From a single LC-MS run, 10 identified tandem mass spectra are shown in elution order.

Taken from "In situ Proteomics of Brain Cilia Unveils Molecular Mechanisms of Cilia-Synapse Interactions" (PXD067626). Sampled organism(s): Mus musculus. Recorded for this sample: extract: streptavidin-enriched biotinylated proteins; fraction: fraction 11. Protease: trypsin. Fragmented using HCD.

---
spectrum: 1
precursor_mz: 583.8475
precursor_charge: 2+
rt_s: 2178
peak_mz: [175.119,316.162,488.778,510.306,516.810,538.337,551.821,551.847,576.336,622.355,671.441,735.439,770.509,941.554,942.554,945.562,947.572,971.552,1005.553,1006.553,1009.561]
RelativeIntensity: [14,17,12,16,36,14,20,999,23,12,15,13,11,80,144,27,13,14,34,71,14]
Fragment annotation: y1 (175.119), b3 (622.355), b4 (735.439), y3-NH3 (316.162), b4-CH4SO (671.441), b5-CH4SO (770.509), p-CH4SO 2+ (551.847)
Shortlist:
1. (tmtpro)-GM(ox)LLVTGR (0.90)
Precursor mass error: -0.8 ppm | Share of listed intensity explained: 68% | Backbone bonds with an ion: 3 of 7 | Protein: Glycogen debranching enzyme (Agl, F8VPN4) | Location: 1109-1116 | Neutral mass: 1165.680 Da

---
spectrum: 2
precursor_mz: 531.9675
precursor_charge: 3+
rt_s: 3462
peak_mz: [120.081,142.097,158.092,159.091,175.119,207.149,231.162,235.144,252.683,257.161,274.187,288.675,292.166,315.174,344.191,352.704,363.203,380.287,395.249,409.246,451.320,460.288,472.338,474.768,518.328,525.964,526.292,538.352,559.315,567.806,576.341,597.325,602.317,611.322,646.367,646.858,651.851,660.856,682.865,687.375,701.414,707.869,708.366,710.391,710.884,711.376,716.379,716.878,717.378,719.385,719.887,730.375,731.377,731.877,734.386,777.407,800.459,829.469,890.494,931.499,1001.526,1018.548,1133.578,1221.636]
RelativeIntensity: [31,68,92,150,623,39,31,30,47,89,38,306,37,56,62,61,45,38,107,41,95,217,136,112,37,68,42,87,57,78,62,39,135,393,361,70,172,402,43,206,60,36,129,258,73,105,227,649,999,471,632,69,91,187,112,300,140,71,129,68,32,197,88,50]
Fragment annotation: y1 (175.119), y2 (274.187), y4 (460.288), y5 (646.367), y6 (777.407), y7 (890.494), y8 (1018.548), y9 (1133.578), b1 2+ (231.162), b2 (576.341), b2 2+ (288.675), b3 2+ (352.704), b4 2+ (409.246), b5 2+ (474.768), b6 2+ (567.806), b7 (1221.636), b7 2+ (611.322), b8 2+ (660.856), b9 2+ (710.391), y1-NH3 (158.092), y2-NH3 (257.161), y5-NH3 2+ (315.174), y8-NH3 (1001.526), b2-NH3 (559.315), b3-NH3 (687.375), b3-NH3 2+ (344.191), b4-NH3 (800.459), b5-NH3 (931.499), b7-H2O 2+ (602.317), b8-H2O 2+ (651.851), p-H2O 3+ (525.964), p-NH3 3+ (526.292), imm. W (159.091)
Shortlist:
1. (tmtpro)-RDQLMWSVVR (0.99)
Precursor mass error: +1.6 ppm | Share of listed intensity explained: 51% | Backbone bonds with an ion: 9 of 9 | Protein: Intermembrane lipid transfer protein VPS13C (Vps13c, Q8BX70) | Location: 3389-3398 | Neutral mass: 1592.881 Da

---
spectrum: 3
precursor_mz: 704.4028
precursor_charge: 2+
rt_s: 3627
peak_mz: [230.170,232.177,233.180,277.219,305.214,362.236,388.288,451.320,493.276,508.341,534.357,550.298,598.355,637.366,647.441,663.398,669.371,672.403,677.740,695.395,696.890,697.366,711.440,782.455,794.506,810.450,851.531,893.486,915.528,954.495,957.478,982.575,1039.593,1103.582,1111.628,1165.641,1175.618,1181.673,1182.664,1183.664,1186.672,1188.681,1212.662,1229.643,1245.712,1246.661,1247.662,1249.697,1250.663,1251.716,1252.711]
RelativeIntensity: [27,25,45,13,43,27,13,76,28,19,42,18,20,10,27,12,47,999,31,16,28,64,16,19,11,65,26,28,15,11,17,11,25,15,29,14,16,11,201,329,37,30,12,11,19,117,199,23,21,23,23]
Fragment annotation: y1 (451.320), y2 (598.355), y3 (711.440), y5 (915.528), b1 (362.236), b2 (493.276), b3 (550.298), b4 (697.366), b5 (810.450), b6 (957.478), y2-CH4SO (534.357), y3-CH4SO (647.441), y4-CH4SO (794.506), y5-CH4SO (851.531), y6-CH4SO (982.575), b6-CH4SO (893.486), a4 (669.371), a5 (782.455), p-CH4SO 2+ (672.403), p-H2O 2+ (695.395), tag ion (305.214)
Shortlist:
1. (tmtpro)-GMGFLM(ox)K(tmtpro) (0.90)
Precursor mass error: -0.0 ppm | Share of listed intensity explained: 54% | Backbone bonds with an ion: 6 of 6 | Protein: Stalled ribosome sensor GCN1 (Gcn1, E9PVA8) | Location: 2531-2537 | Neutral mass: 1406.791 Da

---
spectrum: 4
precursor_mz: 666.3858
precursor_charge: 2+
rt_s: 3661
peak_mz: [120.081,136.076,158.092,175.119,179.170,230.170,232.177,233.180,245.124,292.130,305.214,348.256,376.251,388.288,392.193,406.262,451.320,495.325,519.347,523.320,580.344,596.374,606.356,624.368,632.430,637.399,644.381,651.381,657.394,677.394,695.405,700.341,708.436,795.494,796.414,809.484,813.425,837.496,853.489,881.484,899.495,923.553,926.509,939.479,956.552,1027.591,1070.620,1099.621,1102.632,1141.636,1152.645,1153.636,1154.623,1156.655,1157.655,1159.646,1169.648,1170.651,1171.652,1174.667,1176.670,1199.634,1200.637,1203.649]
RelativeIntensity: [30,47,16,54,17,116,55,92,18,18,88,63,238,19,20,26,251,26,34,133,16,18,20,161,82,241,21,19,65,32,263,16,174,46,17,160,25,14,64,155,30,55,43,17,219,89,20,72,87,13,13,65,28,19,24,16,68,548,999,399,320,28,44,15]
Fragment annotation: y1 (175.119), y5 (700.341), y6 (813.425), y7 (926.509), b1 (406.262), b2 (519.347), b3 (632.430), b4 (795.494), b5 (923.553), b6 (1070.620), b7 (1157.655), y1-NH3 (158.092), y2-NH3 (245.124), y3-NH3 (392.193), imm. F (120.081), imm. Y (136.076), tag ion (305.214)
Shortlist:
1. (tmtpro)-TILYQFSR (0.90)
Precursor mass error: +0.1 ppm | Share of listed intensity explained: 10% | Backbone bonds with an ion: 7 of 7 | Protein: WD repeat and FYVE domain-containing protein 3 (Wdfy3, Q6VNB8) | Location: 2098-2105 | Neutral mass: 1330.757 Da

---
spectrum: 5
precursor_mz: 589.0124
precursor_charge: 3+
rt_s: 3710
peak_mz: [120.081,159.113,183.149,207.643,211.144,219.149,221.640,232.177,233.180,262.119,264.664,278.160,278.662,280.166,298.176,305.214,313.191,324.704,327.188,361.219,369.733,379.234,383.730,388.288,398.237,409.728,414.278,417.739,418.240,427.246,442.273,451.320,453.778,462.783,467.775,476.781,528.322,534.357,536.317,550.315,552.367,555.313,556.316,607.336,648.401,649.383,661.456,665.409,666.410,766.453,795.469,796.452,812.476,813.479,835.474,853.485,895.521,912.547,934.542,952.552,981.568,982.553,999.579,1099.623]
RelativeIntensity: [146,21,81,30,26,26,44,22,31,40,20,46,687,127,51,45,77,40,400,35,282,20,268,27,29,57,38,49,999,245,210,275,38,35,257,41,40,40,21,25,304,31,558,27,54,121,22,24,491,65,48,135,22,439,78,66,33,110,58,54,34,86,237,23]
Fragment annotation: y1 (451.320), y2 (552.367), y3 (666.410), y4 (813.479), y5 (912.547), y6 (999.579), b1 (442.273), b1 2+ (221.640), b2 (556.316), b2 2+ (278.662), b3 2+ (327.188), b4 (766.453), b4 2+ (383.730), b5 (853.485), b5 2+ (427.246), b6 (952.552), b6 2+ (476.781), b7 (1099.623), b7 2+ (550.315), b8 2+ (607.336), y2-H2O (534.357), y3-H2O (648.401), y3-NH3 (649.383), y3-H2O 2+ (324.704), y4-H2O (795.469), y4-NH3 (796.452), y4-H2O 2+ (398.237), y5-NH3 (895.521), y6-H2O (981.568), y6-NH3 (982.553), b5-H2O (835.474), b5-H2O 2+ (418.240), b6-H2O (934.542), b6-H2O 2+ (467.775), a1 (414.278), a2 (528.322), PL-CO internal (183.149), PL internal (211.144), FN internal (262.119), PLS-H2O internal (280.166), PLS internal (298.176), imm. F (120.081), tag ion (305.214)
Shortlist:
1. (tmtpro)-HNPLSVFNTK(tmtpro) (0.99)
Precursor mass error: -1.5 ppm | Share of listed intensity explained: 88% | Backbone bonds with an ion: 9 of 9 | Protein: Ryanodine receptor 3 (Ryr3, A2AGL3) | Location: 3072-3081 | Neutral mass: 1764.015 Da

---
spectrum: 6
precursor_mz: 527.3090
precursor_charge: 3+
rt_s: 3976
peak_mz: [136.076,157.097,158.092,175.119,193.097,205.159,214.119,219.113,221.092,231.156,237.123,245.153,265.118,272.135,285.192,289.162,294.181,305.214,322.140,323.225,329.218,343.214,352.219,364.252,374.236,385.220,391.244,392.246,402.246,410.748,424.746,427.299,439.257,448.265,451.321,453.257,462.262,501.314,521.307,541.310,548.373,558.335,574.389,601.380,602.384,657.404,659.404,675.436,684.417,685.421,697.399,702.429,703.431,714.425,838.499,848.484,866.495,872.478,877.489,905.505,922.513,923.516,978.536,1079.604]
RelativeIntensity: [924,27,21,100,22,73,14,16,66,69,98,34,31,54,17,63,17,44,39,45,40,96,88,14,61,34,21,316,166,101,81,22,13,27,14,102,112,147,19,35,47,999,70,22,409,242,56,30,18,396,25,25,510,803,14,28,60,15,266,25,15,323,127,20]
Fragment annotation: y1 (175.119), y2 (289.162), y3 (402.246), y4 (501.314), y5 (558.335), y6 (657.404), y7 (714.425), y8 (877.489), y9 (978.536), b1 (392.246), b3 (602.384), b4 (703.431), b5 (866.495), b6 (923.516), b8 (1079.604), y1-NH3 (158.092), y2-NH3 (272.135), y3-NH3 (385.220), y5-NH3 (541.310), y7-NH3 (697.399), b4-H2O (685.421), b5-H2O (848.484), b6-H2O (905.505), a1 (364.252), a3 (574.389), a4 (675.436), a5 (838.499), p-H2O 3+ (521.307), GV internal (157.097), YG-CO internal (193.097), GVG internal (214.119), YG internal (221.092), TY-CO internal (237.123), TY internal (265.118), TYG internal (322.140), imm. Y (136.076), tag ion (305.214)
Shortlist:
1. (tmtpro)-SPLTYGVGVLNR (0.99)
Precursor mass error: -0.2 ppm | Share of listed intensity explained: 84% | Backbone bonds with an ion: 10 of 11 | Neutral mass: 1578.905 Da

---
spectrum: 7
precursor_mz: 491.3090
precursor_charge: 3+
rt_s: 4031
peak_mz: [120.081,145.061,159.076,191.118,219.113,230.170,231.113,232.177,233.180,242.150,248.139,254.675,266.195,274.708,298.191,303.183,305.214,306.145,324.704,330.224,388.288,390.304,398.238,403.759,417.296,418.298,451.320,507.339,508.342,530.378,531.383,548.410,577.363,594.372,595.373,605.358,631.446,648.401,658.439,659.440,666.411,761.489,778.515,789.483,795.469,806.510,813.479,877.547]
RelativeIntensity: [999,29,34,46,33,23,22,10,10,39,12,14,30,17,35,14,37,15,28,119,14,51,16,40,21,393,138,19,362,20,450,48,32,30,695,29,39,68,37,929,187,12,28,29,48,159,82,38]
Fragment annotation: y1 (451.320), y2 (508.342), y2 2+ (254.675), y3 (595.373), y3 2+ (298.191), y4 (666.411), y5 (813.479), b1 (418.298), b2 (531.383), b3 (659.440), b4 (806.510), b5 (877.547), y3-H2O (577.363), y4-H2O (648.401), y4-H2O 2+ (324.704), y5-H2O (795.469), y5-H2O 2+ (398.238), b4-NH3 (789.483), a1 (390.304), a3 (631.446), a4 (778.515), SG internal (145.061), AS internal (159.076), FA-CO internal (191.118), FA internal (219.113), IQ internal (242.150), FAS internal (306.145), imm. F (120.081), tag ion (305.214)
Shortlist:
1. (tmtpro)-IIQFASGK(tmtpro) (0.99)
Precursor mass error: -0.3 ppm | Share of listed intensity explained: 91% | Backbone bonds with an ion: 7 of 7 | Neutral mass: 1470.905 Da

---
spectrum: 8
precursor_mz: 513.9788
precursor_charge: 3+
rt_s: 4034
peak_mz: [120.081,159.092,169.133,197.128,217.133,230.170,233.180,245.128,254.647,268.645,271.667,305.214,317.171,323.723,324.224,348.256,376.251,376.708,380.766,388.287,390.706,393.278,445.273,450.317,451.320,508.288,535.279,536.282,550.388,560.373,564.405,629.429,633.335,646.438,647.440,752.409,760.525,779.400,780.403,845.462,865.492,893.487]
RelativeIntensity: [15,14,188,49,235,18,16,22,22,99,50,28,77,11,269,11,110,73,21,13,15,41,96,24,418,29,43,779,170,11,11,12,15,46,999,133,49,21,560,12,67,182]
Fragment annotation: y1 (451.320), y2 (550.388), y3 (647.440), y3 2+ (324.224), y4 (760.525), y4 2+ (380.766), b1 (376.251), b2 (536.282), b3 (633.335), b4 (780.403), b5 (893.487), y3-H2O (629.429), a1 (348.256), a2 (508.288), a4 (752.409), a5 (865.492), PV-CO internal (169.133), PV internal (197.128), PF-CO internal (217.133), PF internal (245.128), imm. F (120.081), tag ion (305.214)
Shortlist:
1. (tmtpro)-AC(cam)PFLPVK(tmtpro) (0.99)
Precursor mass error: +0.4 ppm | Share of listed intensity explained: 86% | Backbone bonds with an ion: 7 of 7 | Protein: Intermembrane lipid transfer protein VPS13A (Vps13a, Q5H8C4) | Location: 1600-1607 | Neutral mass: 1538.915 Da

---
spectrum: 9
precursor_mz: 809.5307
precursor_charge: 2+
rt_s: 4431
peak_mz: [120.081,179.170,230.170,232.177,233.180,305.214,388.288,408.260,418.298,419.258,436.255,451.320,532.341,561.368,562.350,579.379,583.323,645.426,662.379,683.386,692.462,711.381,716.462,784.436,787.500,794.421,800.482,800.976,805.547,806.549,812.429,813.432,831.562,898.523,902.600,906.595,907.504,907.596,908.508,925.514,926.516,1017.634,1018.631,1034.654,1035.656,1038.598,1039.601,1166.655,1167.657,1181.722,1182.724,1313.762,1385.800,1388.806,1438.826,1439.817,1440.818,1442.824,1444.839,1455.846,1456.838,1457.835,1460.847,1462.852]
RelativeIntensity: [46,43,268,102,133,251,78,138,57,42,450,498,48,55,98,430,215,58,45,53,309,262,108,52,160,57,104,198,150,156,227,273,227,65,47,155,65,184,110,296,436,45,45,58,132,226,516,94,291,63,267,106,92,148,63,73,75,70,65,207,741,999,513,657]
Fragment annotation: y1 (451.320), y5 (831.562), y6 (902.600), b1 (419.258), b2 (532.341), b3 (645.426), b4 (716.462), b5 (787.500), tag ion (305.214)
Shortlist:
1. (tmtpro)-NILAAPGILK(tmtpro) (0.90)
Precursor mass error: -0.4 ppm | Share of listed intensity explained: 12% | Backbone bonds with an ion: 6 of 9 | Protein: Dual specificity protein phosphatase 22 (Dusp22, Q99N11) | Location: 167-176 | Neutral mass: 1617.047 Da

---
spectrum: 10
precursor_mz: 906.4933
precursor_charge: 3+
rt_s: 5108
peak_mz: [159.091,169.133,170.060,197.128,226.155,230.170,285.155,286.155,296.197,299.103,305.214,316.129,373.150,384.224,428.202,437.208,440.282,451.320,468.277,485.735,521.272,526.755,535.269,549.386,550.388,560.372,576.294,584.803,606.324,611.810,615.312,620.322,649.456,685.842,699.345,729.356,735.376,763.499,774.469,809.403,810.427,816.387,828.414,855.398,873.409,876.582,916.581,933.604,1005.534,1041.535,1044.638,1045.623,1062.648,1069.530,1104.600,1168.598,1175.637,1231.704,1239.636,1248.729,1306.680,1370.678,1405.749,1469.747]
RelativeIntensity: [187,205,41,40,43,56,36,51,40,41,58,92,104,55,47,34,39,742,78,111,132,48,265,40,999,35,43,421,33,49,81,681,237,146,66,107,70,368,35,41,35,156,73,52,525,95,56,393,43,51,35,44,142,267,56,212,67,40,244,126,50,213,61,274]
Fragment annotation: y1 (451.320), y2 (550.388), y3 (649.456), y4 (763.499), y5 (876.582), y6 (933.604), y7 (1062.648), y8 (1248.729), b1 (468.277), b2 (615.312), b3 (729.356), b4 (816.387), b5 (873.409), b7 (1069.530), b8 (1168.598), b9 (1239.636), b10 (1370.678), b11 (1469.747), y6-NH3 (916.581), y7-H2O (1044.638), y7-NH3 (1045.623), y8-NH3 (1231.704), b5-H2O (855.398), b7-CH4SO (1005.534), b8-CH4SO (1104.600), b9-CH4SO (1175.637), b10-CH4SO (1306.680), b11-CH4SO (1405.749), a1 (440.282), a7 (1041.535), PV-CO internal (169.133), PV internal (197.128), GLN internal (285.155), VW internal (286.155), PVV internal (296.197), WE internal (316.129), WEG internal (373.150), GLNV internal (384.224), imm. W (159.091), tag ion (305.214)
Shortlist:
1. (tmtpro)-YM(ox)NSGPVVAMVWEGLNVVK(tmtpro) (0.99)
Precursor mass error: +0.1 ppm | Share of listed intensity explained: 72% | Backbone bonds with an ion: 17 of 18 | Neutral mass: 2716.458 Da